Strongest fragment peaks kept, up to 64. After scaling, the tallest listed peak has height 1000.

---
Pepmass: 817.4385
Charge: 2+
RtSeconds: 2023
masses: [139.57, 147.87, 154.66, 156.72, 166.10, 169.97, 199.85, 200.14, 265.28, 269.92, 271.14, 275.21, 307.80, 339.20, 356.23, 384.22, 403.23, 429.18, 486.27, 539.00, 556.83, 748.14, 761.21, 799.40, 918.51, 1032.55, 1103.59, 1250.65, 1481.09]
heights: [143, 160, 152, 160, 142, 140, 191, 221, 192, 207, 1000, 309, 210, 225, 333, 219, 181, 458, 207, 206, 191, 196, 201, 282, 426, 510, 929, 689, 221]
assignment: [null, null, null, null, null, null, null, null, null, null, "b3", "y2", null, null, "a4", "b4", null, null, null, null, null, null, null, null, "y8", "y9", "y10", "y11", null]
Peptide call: VGNLFANADGTWIKK
Probability correct: 0.90
Also possible: none found
Modified residues: none | Theoretical neutral mass: 1632.8624 Da | Matched intensity: 51% | Bonds covered: 6 of 14 | Source protein: DUF2874 domain containing protein (Fjoh_0643, A5FM86) | Position in protein: 84-98

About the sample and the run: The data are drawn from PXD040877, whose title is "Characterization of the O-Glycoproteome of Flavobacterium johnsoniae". The specimen is from Flavobacterium johnsoniae UW101. Conditions of this sample: strain: UW101; extract: SDS-PAGE gel bands, trypsin digest. The digest was prepared with trypsin. Acquisition was done on Orbitrap Fusion Lumos.